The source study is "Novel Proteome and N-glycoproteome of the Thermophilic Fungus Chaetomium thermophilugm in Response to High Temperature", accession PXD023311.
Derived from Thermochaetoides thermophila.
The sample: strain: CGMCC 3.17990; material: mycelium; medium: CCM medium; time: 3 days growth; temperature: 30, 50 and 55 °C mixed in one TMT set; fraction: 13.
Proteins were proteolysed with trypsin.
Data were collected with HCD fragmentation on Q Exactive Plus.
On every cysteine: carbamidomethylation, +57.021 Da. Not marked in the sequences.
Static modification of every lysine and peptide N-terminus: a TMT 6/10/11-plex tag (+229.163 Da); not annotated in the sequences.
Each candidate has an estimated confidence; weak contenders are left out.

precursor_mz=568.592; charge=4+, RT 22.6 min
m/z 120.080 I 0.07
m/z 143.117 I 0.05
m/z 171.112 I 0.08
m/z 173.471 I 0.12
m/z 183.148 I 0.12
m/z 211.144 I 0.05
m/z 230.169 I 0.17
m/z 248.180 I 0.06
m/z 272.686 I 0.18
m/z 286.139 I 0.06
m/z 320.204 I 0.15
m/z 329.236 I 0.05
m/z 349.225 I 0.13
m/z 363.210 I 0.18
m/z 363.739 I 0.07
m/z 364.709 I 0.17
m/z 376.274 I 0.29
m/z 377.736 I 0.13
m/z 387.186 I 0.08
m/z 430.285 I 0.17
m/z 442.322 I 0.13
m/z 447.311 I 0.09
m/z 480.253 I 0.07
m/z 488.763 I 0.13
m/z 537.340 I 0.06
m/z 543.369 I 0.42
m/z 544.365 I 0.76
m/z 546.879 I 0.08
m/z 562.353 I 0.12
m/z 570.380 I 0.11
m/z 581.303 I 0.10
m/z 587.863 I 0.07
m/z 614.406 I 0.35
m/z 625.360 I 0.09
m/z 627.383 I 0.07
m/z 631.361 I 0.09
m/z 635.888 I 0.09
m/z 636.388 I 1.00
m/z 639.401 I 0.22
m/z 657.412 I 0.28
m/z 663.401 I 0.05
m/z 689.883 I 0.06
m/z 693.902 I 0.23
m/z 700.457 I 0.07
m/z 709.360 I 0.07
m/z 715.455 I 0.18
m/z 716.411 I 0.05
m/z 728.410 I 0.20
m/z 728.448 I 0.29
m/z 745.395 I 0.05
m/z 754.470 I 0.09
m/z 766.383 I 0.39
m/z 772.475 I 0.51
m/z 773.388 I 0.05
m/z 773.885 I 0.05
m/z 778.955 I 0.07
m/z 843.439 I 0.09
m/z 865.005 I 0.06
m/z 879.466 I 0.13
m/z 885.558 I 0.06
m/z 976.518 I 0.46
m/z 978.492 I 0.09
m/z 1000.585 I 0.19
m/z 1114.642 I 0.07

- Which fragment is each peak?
  - internal GL-CO, 143.12
- internal GL, 171.11
- tag ion, 230.17
- y3^2, 272.69
- internal GLD, 286.14
- y1, 376.27
- internal TGLD, 387.19
- b2, 430.29
- y2, 447.31
- y6^2, 537.34
- b3, 543.37
- y3, 544.37
- y7^2, 587.86
- b4, 614.41
- y8-H2O^2, 627.38
- internal TKGD, 631.36
- y8^2, 636.39
- y9^2, 693.90
- b5, 715.46
- y5, 716.41
- internal PTKGD, 728.41
- b6-H2O, 754.47
- b6, 772.48
- y11^2, 778.96
- y13^2, 865.01
- b7, 885.56
- b8, 1000.59

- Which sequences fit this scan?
  SLLATGLDPTKGDPAK [0.99]

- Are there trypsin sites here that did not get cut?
  n = 1; after K11.